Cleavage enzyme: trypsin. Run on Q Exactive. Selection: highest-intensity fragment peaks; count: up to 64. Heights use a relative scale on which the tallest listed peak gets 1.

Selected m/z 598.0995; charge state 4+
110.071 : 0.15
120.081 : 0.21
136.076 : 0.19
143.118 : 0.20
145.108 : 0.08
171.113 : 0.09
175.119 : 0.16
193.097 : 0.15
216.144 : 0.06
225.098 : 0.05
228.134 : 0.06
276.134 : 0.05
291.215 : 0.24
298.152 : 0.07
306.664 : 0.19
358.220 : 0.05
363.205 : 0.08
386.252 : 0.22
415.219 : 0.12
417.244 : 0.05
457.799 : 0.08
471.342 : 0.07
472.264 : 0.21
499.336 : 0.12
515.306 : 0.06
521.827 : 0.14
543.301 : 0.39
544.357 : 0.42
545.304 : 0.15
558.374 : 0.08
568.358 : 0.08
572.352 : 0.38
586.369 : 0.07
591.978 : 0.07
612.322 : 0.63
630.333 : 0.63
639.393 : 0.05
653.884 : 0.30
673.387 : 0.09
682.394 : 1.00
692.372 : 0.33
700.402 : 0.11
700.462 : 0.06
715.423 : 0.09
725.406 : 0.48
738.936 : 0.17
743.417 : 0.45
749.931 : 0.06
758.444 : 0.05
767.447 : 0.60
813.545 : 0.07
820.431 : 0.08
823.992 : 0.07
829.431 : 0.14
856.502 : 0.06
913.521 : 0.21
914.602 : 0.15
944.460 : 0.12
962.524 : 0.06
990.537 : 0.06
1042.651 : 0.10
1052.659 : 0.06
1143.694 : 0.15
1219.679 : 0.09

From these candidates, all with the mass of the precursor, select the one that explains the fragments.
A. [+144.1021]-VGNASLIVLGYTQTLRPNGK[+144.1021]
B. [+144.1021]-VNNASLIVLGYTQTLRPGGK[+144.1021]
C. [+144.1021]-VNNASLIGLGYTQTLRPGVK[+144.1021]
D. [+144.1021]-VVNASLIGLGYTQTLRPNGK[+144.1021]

Answer: C

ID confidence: 0.99
Peak annotations: y11 2+ at 682.394 | b5-H2O at 612.322 | b5 at 630.333 | y13 2+ at 767.447 | b6-H2O at 725.406 | b6 at 743.417 | y4 at 544.357 | b4 at 543.301 | y9 2+ at 572.352 | y10 2+ at 653.884 | y1 at 291.215 | b8 at 913.521 | b3 at 472.264 | internal IG-CO at 143.118 | imm. Y at 136.076 | y12 2+ at 738.936 | y9 at 1143.694 | y8 2+ at 521.827 | y8 at 1042.651 | internal IG at 171.113 | y11-H2O 2+ at 673.387 | a6 at 715.423 | y7 2+ at 457.799 | whole tag at 145.108 | y6 at 813.545 | y14 2+ at 823.992 | b7 at 856.502 | internal GLG at 228.134 | y5 at 700.462 | a4 at 515.306 | b2 at 358.220 | y13-H2O 2+ at 758.444